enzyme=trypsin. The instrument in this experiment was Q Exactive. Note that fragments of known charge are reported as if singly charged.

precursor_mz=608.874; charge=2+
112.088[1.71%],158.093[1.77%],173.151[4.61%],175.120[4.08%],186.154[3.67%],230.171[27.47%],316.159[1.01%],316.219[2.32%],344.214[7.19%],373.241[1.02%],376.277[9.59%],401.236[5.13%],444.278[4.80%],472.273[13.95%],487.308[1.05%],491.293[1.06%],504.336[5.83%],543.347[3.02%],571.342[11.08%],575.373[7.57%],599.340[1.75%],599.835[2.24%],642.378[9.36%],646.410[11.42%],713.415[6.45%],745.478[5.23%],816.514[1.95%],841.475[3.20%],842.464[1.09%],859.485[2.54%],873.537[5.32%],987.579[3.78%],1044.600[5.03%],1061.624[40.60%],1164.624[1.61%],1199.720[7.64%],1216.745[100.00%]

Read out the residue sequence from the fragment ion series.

Precursor: m/z 608.874; charge: 2+; neutral mass: 1215.733 Da.

y series (read from the C-terminus; start 19.018, water plus a proton):
y1 376.277: +357.259 = K(+229.16)
y2 504.336: +128.059 = Q
y3 575.373: +71.037 = A
y4 646.410: +71.037 = A
y5 745.478: +99.068 = V
y6 816.514: +71.036 = A
y7 873.537: +57.023 = G
Subtracting the last y ion from MH+: 343.20 = N with the terminal +229.16

b series, reading in from the N-terminus, initial value a proton (1.007):
b1 344.214: +343.207 = N with the terminal +229.16
b2 401.236: +57.022 = G
b3 472.273: +71.037 = A
b4 571.342: +99.069 = V
b5 642.378: +71.036 = A
b6 713.415: +71.037 = A
b7 841.475: +128.060 = Q
From: last b ion; to: whole peptide (MH+ - H2O); difference: 357.26 = K(+229.16)

[+229.1629]-NGAVAAQK[+229.1629] matches; calculated mass 1215.734 Da.

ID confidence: almost certain
Peaks accounted for: 230.171 whole tag; 316.219 a1; 344.214 b1; 373.241 y5(2+); 376.277 y1; 401.236 b2; 444.278 a3; 472.273 b3; 487.308 y2-NH3; 504.336 y2; 543.347 a4; 571.342 b4; 575.373 y3; 642.378 b5; 646.410 y4; 713.415 b6; 745.478 y5; 816.514 y6; 841.475 b7; 873.537 y7; 1216.745 parent